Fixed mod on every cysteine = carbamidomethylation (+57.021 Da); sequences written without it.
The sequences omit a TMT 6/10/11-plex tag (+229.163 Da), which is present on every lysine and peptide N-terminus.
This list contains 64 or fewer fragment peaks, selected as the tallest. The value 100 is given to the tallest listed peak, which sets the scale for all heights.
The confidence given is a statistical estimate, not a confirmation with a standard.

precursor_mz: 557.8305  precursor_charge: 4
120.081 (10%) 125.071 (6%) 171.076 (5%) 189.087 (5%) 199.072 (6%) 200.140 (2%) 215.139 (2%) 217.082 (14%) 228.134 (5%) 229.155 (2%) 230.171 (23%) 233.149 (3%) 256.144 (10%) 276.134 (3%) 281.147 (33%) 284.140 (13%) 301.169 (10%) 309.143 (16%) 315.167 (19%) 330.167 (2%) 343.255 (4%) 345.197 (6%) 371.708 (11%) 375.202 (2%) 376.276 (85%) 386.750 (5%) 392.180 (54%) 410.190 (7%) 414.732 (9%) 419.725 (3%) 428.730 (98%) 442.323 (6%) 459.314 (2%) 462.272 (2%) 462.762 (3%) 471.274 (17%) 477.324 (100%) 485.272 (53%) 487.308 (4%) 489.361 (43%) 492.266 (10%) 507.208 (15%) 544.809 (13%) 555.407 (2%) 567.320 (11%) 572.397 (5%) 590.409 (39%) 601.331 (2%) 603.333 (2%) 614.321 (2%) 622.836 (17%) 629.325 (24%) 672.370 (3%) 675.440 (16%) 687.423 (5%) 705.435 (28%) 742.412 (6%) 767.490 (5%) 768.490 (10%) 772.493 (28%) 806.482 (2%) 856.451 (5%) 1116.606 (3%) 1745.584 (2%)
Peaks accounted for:
* 376.28 = y1
* 489.36 = y2
* 675.44 = y3
* 772.49 = y4
* 386.75 = y4^2
* 345.20 = b1
* 492.27 = b2
* 629.33 = b3
* 315.17 = b3^2
* 742.41 = b4
* 371.71 = b4^2
* 856.45 = b5
* 428.73 = b5^2
* 485.27 = b6^2
* 1116.61 = b7
* 622.84 = b8^2
* 672.37 = b9^2
* 419.73 = b5-18^2
* 614.32 = b8-17^2
* 601.33 = a3
* 200.14 = int(IN-28)
* 228.13 = int(IN)
* 256.14 = int(PW-28)
* 276.13 = int(FQ)
* 284.14 = int(PW)
* 375.20 = int(NLF)
* 120.08 = F immonium
* 230.17 = whole tag
Interpretation: DFHINLFQVLPWLK - 99%
Modifications: only the fixed ones
Taxon: Homo sapiens
Residues whose order the peaks leave open: none

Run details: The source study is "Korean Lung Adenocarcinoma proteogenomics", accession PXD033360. The sample under study is from Homo sapiens. Sample conditions: material: lung tissue; clinical group: never-smoker lung adenocarcinoma without EGFR or ALK alteration; extract: tryptic peptides, high-pH reversed-phase fraction, global proteome; fraction: 8. Protein cleavage by trypsin. Run on Q Exactive, fragmented with HCD.